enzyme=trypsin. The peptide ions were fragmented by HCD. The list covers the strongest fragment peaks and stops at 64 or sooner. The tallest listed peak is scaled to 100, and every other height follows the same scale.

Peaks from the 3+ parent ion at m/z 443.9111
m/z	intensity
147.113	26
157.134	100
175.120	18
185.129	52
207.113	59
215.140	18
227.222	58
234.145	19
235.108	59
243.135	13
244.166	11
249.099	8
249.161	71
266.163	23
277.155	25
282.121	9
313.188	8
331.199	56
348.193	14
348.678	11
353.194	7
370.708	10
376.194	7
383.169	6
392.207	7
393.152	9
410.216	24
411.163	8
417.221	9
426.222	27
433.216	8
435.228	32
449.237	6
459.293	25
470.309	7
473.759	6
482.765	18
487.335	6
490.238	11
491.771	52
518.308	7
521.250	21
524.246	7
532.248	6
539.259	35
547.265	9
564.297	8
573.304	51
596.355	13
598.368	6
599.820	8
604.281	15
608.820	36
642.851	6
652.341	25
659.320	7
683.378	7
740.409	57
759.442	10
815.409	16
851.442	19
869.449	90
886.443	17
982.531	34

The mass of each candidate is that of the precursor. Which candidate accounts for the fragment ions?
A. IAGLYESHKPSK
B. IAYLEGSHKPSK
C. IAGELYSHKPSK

B
Match counts for b and y ions: 9 for A, 16 for B and 9 for C.

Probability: 99%
Matched peaks: [(147.113, "y1"), (234.145, "y2"), (331.199, "y3"), (459.293, "y4"), (596.355, "y5"), (683.378, "y6"), (740.409, "y7"), (370.708, "y7^2"), (869.449, "y8"), (435.228, "y8^2"), (982.531, "y9"), (491.771, "y9^2"), (573.304, "y10^2"), (608.820, "y11^2"), (185.129, "b2"), (348.193, "b3"), (313.188, "y3-18"), (851.442, "y8-18"), (426.222, "y8-18^2"), (482.765, "y9-18^2"), (564.297, "y10-18^2"), (599.820, "y11-18^2"), (157.134, "a2"), (207.113, "internal-AY-28"), (215.140, "internal-LE-28"), (235.108, "internal-AY"), (243.135, "internal-LE"), (249.161, "internal-YL-28"), (266.163, "internal-HK"), (277.155, "internal-YL"), (282.121, "internal-GSH"), (353.194, "internal-SHK"), (410.216, "internal-GSHK"), (411.163, "internal-EGSH")]